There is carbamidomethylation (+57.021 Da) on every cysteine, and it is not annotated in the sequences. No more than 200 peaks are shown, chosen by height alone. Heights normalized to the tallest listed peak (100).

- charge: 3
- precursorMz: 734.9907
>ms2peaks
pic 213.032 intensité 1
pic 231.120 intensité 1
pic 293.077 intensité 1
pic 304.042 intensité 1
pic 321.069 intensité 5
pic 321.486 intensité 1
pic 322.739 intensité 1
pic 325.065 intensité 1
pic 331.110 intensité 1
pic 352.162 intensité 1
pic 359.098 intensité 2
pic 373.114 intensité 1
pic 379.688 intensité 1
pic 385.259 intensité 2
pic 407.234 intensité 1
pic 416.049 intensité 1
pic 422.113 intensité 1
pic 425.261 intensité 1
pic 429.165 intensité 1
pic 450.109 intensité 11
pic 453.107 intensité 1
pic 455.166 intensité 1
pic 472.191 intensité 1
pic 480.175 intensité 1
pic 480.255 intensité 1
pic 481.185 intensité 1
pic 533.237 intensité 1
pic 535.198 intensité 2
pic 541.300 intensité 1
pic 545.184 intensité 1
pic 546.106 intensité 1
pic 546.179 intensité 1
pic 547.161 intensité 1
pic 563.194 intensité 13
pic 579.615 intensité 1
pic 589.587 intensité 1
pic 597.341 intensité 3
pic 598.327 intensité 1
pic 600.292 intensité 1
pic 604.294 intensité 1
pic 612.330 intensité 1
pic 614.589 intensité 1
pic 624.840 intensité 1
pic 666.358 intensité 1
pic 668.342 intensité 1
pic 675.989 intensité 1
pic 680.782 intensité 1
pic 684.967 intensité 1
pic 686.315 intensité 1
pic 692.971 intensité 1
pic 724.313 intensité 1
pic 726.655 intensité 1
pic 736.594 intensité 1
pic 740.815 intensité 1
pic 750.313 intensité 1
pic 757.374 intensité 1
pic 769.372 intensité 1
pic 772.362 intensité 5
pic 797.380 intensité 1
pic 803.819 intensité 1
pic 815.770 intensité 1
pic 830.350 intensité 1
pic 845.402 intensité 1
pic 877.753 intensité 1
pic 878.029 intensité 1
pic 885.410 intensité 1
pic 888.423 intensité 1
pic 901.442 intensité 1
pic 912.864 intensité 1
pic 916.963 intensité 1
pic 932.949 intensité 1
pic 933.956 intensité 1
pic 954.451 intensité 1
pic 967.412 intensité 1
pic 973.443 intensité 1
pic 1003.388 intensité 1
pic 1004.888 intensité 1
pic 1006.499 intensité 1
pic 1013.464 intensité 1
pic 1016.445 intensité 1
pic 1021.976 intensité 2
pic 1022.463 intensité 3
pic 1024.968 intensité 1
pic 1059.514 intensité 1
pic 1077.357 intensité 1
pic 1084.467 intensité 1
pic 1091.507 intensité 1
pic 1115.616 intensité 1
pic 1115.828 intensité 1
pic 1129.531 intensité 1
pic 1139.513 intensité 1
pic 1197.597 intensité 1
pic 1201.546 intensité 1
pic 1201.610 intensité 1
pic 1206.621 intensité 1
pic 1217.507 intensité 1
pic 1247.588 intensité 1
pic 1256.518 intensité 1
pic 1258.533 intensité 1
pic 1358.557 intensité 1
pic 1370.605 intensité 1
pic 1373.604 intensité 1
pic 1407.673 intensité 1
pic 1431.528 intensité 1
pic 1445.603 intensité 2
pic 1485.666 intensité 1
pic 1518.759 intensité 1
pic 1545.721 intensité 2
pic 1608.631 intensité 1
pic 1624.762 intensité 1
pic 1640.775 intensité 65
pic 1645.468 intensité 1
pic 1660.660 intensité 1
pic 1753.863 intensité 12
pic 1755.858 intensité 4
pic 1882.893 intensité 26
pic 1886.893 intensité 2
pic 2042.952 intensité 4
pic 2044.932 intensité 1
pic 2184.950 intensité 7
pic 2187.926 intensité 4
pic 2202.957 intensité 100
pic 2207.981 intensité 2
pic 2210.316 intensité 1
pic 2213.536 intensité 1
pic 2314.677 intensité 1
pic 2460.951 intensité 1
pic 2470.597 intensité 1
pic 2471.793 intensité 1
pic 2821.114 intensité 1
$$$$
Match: CCELPGLRDEESCPDLPR
Assignment confidence: 0.99
Other contenders: none
PTMs: only the fixed ones
Calculated mass: 2201.9504 Da
Mass error: -0.0 ppm
Matched intensity: 77%
From protein: Collagen alpha-1(XIV) chain (Col14a1, Q80X19)
Protein positions: 1433-1450
Species: Mus musculus
Order taken from the database: G6-L7, D9-E10, E11-S12, P14-D15, L16-R18
Assigned peaks: 385.259 -> y3, 597.341 -> y5, 757.374 -> y6, 973.443 -> y8, 1217.507 -> y10, 1373.604 -> y11, 772.362 -> y13 2+, 1640.775 -> y14, 1753.863 -> y15, 1882.893 -> y16, 2042.952 -> y17, 1021.976 -> y17 2+, 321.069 -> b2, 450.109 -> b3, 563.194 -> b4, 830.350 -> b7, 803.819 -> b13 2+, 932.949 -> y16-H2O 2+, 1013.464 -> y17-NH3 2+, 545.184 -> b4-H2O, 1084.467 -> b9-NH3, 293.077 -> a2, 422.113 -> a3, 535.198 -> a4, 2202.957 -> precursor, 668.342 -> int(PGLRDE)

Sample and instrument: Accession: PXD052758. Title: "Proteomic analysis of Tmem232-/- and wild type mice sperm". Source organism: Mus musculus. Peptides were generated by digestion with trypsin. The spectra were recorded on timsTOF Pro. Peaks come from MaxQuant's processed lists, in which most multiply charged fragments are given as 1+.